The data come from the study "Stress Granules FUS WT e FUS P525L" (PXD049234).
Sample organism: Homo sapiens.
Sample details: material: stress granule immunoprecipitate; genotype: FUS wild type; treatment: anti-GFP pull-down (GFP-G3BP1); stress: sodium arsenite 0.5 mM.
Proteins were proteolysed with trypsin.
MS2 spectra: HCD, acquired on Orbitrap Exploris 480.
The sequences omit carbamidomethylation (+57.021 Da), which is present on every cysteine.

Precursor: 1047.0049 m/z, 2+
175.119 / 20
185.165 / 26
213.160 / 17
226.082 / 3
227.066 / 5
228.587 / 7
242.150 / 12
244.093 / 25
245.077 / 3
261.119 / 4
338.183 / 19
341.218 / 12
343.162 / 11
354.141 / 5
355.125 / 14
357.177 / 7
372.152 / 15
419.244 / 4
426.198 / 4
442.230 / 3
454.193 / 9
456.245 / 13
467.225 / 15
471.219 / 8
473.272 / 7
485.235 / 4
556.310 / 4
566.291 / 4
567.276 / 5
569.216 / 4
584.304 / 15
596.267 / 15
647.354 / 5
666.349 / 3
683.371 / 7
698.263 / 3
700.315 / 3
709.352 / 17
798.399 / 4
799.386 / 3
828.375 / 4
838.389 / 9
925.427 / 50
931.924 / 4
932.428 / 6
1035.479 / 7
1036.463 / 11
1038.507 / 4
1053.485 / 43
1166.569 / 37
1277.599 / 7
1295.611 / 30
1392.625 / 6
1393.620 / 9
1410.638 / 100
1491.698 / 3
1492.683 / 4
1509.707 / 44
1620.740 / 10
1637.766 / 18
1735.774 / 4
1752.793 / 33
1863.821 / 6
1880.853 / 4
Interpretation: VLQDQVDELQSELEEYR - 99%
Calculated mass: 2091.9960 Da; Precursor error: -0.4 ppm; Cleavages seen: 15 of 16; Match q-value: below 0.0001; From protein: Ninein (NIN, Q8N4C6); Location: 546-562; Observed mass: 2091.995 Da; Stretches of unproven order: V1-L2
Fragment assignments: 175.12 y1 | 338.18 y2 | 467.23 y3 | 596.27 y4 | 709.35 y5 | 838.39 y6 | 925.43 y7 | 1053.49 y8 | 1166.57 y9 | 1295.61 y10 | 1410.64 y11 | 1509.71 y12 | 1637.77 y13 | 1752.79 y14 | 1880.85 y15 | 213.16 b2 | 341.22 b3 | 456.25 b4 | 584.30 b5 | 683.37 b6 | 798.40 b7 | 1035.48 y8-H2O | 1036.46 y8-NH3 | 1277.60 y10-H2O | 1392.63 y11-H2O | 1393.62 y11-NH3 | 1491.70 y12-H2O | 1492.68 y12-NH3 | 1620.74 y13-NH3 | 1735.77 y14-NH3 | 1863.82 y15-NH3 | 931.92 y15-H2O++ | 566.29 b5-H2O | 567.28 b5-NH3 | 666.35 b6-NH3 | 185.17 a2 | 556.31 a5 | 227.07 internal DE-H2O | 242.15 internal LQ | 244.09 internal QD | 245.08 internal DE | 343.16 internal DQV | 357.18 internal LQD | 372.15 internal QDQ | 471.22 internal QDQV | 485.24 internal LQDQ | 932.43 y15-H2O++ isotope